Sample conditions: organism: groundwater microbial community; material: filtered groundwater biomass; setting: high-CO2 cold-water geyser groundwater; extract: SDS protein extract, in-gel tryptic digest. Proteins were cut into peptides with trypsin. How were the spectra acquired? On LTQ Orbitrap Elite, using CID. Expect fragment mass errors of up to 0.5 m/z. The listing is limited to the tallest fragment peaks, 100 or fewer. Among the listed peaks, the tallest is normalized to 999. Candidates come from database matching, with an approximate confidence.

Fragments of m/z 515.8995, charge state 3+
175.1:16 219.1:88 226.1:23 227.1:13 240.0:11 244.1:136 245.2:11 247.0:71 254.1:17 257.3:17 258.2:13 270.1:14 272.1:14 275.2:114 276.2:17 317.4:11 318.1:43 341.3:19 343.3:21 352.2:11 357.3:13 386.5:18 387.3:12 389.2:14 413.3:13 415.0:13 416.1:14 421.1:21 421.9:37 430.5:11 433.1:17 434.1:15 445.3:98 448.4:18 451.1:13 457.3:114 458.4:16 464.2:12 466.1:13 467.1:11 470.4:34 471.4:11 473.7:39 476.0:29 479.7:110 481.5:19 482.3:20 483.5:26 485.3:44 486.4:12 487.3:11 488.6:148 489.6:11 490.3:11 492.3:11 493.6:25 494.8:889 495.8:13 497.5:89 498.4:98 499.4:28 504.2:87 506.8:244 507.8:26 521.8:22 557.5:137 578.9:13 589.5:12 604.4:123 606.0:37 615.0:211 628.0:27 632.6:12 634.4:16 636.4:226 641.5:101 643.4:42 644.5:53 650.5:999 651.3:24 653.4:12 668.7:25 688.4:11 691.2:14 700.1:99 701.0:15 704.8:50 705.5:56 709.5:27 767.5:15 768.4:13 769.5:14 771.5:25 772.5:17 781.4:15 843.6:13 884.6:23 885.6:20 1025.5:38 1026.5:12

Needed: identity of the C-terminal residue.
The residue is lysine (K).

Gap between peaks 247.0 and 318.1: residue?
The peaks are 71.1 apart, matching alanine (A) with residue mass 71.0.

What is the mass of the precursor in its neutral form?
1544.677 Da, calculated as (m/z − 1.00728) × 3.

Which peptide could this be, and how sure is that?
1. M(ox)VADAEAHADEDKK, very strong

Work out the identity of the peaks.
650.5 -> y12(2+), 636.4 -> b12(2+), 615.0 -> y11(2+), 557.5 -> y10(2+), 275.2 -> y2, 457.3 -> y8(2+), 700.1 -> y13(2+) or b13(2+), 219.1 -> a2, 504.2 -> b5, 247.0 -> b2, 705.5 -> y6, 318.1 -> b3, 421.9 -> y7(2+), 521.8 -> y9(2+), 421.1 -> b8(2+)

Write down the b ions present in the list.
b2, b3, b5, b8 and b12.

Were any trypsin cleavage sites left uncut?
1, located after K13.

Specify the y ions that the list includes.
y2, y6, y7, y8, y9, y10, y11 and y12.

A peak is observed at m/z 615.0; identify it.
The signal at m/z 615.0 is annotated y11(2+): the last 11 residues (DAEAHADEDKK), charge 2+.